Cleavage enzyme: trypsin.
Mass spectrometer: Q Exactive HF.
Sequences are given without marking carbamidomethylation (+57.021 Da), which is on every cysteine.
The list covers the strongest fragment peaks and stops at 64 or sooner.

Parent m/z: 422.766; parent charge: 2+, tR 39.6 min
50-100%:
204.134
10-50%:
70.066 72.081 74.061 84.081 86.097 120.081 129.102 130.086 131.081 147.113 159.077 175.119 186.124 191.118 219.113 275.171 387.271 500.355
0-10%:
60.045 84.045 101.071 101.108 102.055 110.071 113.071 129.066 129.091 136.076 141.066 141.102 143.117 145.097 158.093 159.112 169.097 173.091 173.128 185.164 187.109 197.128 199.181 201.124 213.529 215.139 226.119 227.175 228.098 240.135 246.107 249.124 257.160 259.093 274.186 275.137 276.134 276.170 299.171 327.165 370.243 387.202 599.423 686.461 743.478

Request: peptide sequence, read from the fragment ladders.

For precursor m/z 422.766 and charge 2+: neutral mass 843.517 Da.

y series, read from the C-terminus, starting from water plus a proton (19.018):
y1 175.119: +156.101 = R
y2 274.186: +99.067 = V
y3 387.271: +113.085 = L/I
y4 500.355: +113.084 = L/I
y5 599.423: +99.068 = V
y6 686.461: +87.038 = S
y7 743.478: +57.017 = G
Subtract the last y ion from the whole peptide (MH+): 101.05 = T

We read the b series from the N-terminus, starting from a proton (1.007):
b2 159.077: +158.070 = a gap that may be A + S, or G + T (this step gives no order)
b3 246.107: +87.030 = S

TGSVILVR, calculated mass 843.518 Da, is the peptide that was matched. The mass differences alone cannot distinguish L from I.

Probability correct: 99%
Annotated peaks: {"immonium L/I": 86.097, "y(4)": 500.355, "a(1)": 74.061, "immonium V": 72.081, "y(1)": 175.119, "b(2)": 159.077, "y(3)": 387.271, "a(2)": 131.081, "b(3)-H2O": 228.098, "y(5)": 599.423, "y(6)": 686.461, "y(2)-NH3": 257.160, "b(3)": 246.107, "y(7)": 743.478, "y(2)": 274.186, "y(3)-NH3": 370.243, "y(1)-NH3": 158.093, "immonium S": 60.045, "b(2)-H2O": 141.066, "b(4)-H2O": 327.165}